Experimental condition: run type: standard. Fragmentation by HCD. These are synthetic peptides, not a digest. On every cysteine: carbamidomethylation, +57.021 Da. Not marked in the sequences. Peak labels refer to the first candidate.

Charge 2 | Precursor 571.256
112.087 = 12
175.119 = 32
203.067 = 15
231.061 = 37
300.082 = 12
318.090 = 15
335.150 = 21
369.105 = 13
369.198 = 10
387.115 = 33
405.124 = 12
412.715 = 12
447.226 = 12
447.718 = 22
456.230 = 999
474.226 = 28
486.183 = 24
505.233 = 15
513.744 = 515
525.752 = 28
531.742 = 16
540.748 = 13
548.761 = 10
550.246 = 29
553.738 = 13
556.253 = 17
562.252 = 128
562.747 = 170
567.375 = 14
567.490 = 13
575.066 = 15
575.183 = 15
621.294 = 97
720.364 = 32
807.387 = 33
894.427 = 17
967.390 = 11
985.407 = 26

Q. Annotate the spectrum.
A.
ion	m/z
y1	175.119
y2	335.150
y5^2+	369.198
y6^2+	412.715
y7^2+	456.230
y8^2+	513.744
b2	231.061
b3	318.090
b4	405.124
b8	967.390
y3-NH3	474.226
y4-NH3	621.294
y5-NH3	720.364
y6-NH3	807.387
y7-NH3	894.427
y7-H2O^2+	447.226
y7-NH3^2+	447.718
y8-NH3^2+	505.233
b3-H2O	300.082
b4-H2O	387.115
b5-H2O	486.183
a2	203.067
precursor-H2O^2+	562.252
precursor-NH3^2+	562.747
imm(R-NH3)	112.087

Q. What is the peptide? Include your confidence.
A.
  DDSSVFRCR - 99%

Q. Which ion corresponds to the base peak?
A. For m/z 456.230, the assignment is y7^2+: the last 7 residues (SSVFRCR), charge 2+.

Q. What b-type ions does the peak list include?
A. b2, b3, b4 and b8.

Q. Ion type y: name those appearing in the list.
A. y1, y2, y5, y6, y7 and y8.

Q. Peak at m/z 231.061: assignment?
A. At m/z 231.061 the ion is b2, which denotes the first 2 residues (DD), charge 1+.